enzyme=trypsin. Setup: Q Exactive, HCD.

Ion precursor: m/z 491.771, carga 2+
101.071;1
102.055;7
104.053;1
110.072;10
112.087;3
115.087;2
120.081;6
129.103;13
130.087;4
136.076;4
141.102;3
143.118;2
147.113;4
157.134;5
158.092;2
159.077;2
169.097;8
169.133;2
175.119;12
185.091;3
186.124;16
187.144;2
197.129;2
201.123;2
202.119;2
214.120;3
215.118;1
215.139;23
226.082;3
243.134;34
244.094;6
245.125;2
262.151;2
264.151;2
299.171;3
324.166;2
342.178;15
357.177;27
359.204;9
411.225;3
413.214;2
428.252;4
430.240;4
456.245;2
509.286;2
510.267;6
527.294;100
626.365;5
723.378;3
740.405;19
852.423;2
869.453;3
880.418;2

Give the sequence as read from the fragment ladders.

The precursor ion at m/z 491.771 carries charge 2+, so its neutral mass is 981.527 Da.

y ions read from the C-terminal end; the starting point is water plus a proton (19.018):
y1 175.119: +156.101 = R
y2 262.151: +87.032 = S
y3 359.204: +97.053 = P
y4 430.240: +71.036 = A
y5 527.294: +97.054 = P
y6 626.365: +99.071 = V
y7 740.405: +114.040 = N
y8 869.453: +129.048 = E
Final y -> MH+: 113.08 = L/I

b ions in order from the N-terminus, measured from a proton (1.007):
b2 243.134: +242.127 = possibly E + L/I, or K + N
b3 357.177: +114.043 = N
b4 456.245: +99.068 = V

Answer: the peptide is LENVPAPSR, with calculated mass 981.524 Da. The masses do not tell L from I, so that choice is not read from the ladders.

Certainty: firm, 99%
Interpreted peaks:
imm E	102.06
imm R-NH3	112.09
internal-PA-CO	141.10
y1-NH3	158.09
internal-PA	169.10
internal-VP-CO	169.13
y1	175.12
internal-PS	185.09
internal-NV-CO	186.12
internal-VP	197.13
internal-NV	214.12
a2	215.14
internal-EN-H2O	226.08
b2	243.13
internal-EN	244.09
y2-NH3	245.13
y2	262.15
y5++	264.15
y3-NH3	342.18
b3	357.18
y3	359.20
y4-NH3	413.21
a4	428.25
y4	430.24
b4	456.25
y5-H2O	509.29
y5-NH3	510.27
y5	527.29
y6	626.37
y7-NH3	723.38
y7	740.41
y8-NH3	852.42
y8	869.45